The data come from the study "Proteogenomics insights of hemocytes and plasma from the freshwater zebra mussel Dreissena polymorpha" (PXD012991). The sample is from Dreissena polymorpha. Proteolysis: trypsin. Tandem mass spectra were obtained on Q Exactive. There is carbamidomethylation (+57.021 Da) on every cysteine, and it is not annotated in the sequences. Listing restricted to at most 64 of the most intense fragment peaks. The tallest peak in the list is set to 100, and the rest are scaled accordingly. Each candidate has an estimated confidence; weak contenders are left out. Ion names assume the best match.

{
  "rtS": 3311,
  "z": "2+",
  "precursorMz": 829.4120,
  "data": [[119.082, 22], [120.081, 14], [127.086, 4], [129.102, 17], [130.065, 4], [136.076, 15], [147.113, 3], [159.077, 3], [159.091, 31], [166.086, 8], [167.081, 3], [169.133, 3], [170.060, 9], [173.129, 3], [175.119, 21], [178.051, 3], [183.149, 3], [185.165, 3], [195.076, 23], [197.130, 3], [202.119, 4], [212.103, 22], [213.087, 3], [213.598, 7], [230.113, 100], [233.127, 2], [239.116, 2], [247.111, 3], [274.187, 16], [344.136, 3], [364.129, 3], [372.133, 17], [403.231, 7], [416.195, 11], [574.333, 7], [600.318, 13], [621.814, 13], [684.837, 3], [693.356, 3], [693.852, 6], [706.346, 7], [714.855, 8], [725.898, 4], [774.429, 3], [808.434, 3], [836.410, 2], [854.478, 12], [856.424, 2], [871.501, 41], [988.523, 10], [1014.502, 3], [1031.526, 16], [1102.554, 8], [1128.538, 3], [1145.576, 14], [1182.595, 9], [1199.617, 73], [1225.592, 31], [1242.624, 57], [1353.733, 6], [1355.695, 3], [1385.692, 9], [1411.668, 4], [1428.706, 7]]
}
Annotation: 159.091 [Imm-W]; 175.119 [y1]; 202.119 [a2]; 212.103 [b2-H2O]; 213.087 [b2-NH3]; 230.113 [b2]; 274.187 [y2]; 372.133 [PNC internal]; 403.231 [y3]; 416.195 [b3]; 574.333 [y4]; 621.814 [y10(2+)]; 706.346 [y11-NH3(2+)]; 714.855 [y11(2+)]; 854.478 [y7-NH3]; 871.501 [y7]; 1014.502 [y8-NH3]; 1031.526 [y8]; 1128.538 [y9-NH3]; 1145.576 [y9]; 1225.592 [y10-NH3]; 1242.624 [y10]; 1411.668 [y11-NH3]; 1428.706 [y11]
Best match: TQWPNCPSIK[Carbamyl]EVR (0.90)
Calculated mass: 1656.8042 Da | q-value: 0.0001 | Species: Dreissena polymorpha | Order not fixed by the main ion series: T1-Q2, P7-I9